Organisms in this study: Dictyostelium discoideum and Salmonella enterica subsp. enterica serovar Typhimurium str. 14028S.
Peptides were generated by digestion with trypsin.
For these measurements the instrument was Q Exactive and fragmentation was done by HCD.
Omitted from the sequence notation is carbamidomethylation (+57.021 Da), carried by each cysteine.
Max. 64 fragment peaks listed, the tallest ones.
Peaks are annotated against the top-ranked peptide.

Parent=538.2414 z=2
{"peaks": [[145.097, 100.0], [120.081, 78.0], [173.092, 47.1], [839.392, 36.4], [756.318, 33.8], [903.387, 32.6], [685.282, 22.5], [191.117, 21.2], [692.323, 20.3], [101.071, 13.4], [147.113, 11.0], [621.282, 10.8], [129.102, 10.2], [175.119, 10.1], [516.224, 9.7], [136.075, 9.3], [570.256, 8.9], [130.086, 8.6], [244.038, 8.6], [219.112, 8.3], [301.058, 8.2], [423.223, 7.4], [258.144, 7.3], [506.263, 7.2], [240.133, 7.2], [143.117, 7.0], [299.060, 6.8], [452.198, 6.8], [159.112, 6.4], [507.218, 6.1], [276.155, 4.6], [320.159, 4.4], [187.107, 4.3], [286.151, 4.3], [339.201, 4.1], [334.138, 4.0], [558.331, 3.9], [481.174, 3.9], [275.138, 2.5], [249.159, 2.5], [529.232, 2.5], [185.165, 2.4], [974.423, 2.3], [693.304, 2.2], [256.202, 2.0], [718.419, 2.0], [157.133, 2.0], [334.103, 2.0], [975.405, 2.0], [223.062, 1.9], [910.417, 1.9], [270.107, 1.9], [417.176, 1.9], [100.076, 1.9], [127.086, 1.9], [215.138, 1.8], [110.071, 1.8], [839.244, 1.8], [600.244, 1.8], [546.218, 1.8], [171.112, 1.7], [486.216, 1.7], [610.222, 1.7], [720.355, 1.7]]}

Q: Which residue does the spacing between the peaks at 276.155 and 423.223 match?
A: The step is 147.068; phenylalanine (F) has residue mass 147.068 and matches it.

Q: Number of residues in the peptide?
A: It has 9 residues.

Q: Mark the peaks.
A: 147.113 = y1 +K; 276.155 = y2 +E; 423.223 = y3 +F; 570.256 = y4 +M(ox); 685.282 = y5 +D; 756.318 = y6 +A; 903.387 = y7 +F; 452.198 = y7++; 974.423 = y8 +A; 173.092 = b2 +TA; 320.159 = b3 +F; 129.102 = y1-H2O; 130.086 = y1-NH3; 258.144 = y2-H2O; 621.282 = y5-CH4SO; 334.138 = y5-H2O++; 692.323 = y6-CH4SO; 839.392 = y7-CH4SO; 145.097 = a2; 529.232 = parent-H2O++; 191.117 = internal-AF-CO; 219.112 = internal-AF; 334.103 = internal-ADM(ox); 481.174 = internal-FADM(ox); 120.081 = Imm-F

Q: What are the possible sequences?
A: TAFADM(ox)FEK - firm, 99%

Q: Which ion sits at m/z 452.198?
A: The peak at m/z 452.198 belongs to y7++, i.e. the last 7 residues (FADMFEK), charge 2+.

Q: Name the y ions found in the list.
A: y1, y2, y3, y4, y5, y6, y7 and y8.

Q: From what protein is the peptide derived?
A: Endonuclease V (DDB_G0275469, Q75K22, Dictyostelium discoideum), residues 213 to 221.